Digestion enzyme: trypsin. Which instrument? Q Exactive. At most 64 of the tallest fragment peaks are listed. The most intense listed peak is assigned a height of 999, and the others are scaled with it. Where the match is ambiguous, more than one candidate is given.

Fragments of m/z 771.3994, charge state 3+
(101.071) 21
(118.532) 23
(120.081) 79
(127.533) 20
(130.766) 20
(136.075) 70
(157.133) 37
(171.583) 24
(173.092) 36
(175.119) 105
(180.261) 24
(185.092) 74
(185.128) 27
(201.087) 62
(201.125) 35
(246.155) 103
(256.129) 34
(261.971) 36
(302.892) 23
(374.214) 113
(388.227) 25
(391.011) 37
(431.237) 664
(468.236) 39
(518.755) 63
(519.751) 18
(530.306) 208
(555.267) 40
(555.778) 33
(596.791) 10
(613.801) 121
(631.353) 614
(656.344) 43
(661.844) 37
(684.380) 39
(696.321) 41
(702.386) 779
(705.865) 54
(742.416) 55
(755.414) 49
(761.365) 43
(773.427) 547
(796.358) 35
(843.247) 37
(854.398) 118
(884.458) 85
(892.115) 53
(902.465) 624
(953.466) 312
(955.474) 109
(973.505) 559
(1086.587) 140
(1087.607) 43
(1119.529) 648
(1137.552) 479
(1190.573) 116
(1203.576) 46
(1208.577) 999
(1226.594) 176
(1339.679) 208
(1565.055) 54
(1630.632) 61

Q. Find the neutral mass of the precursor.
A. M = (m/z − 1.00728) × 3 = 2311.176 Da.

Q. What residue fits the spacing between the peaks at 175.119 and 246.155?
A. A difference of 71.036 is observed; it matches alanine (A), residue mass 71.037.

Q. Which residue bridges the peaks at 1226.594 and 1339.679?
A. The peaks are 113.085 apart, matching leucine or isoleucine (L/I) with residue mass 113.084.

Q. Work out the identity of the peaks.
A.
175.119 → y1 +R
246.155 → y2 +A
374.214 → y3 +Q
431.237 → y4 +G
530.306 → y5 +V
631.353 → y6 +T
702.386 → y7 +A
773.427 → y8 +A
902.465 → y9 +E
973.505 → y10 +A
1086.587 → y11 +I
696.321 → b7
854.398 → b9 +SA
953.466 → b10 +V
1226.594 → b13 +TTA
613.801 → b13++
1339.679 → b14 +I
705.865 → b15++ +A
684.380 → y7-H2O
755.414 → y8-H2O
884.458 → y9-H2O
468.236 → b10-H2O++
518.755 → b11-H2O++
1137.552 → b12-H2O
1208.577 → b13-H2O
157.133 → AI-CO internal
173.092 → TA internal
185.128 → AI internal
201.087 → AE internal
201.125 → IS internal
101.071 → imm Q

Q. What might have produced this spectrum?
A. TSAADHISAVTTAIAEAATVGQAR (confident)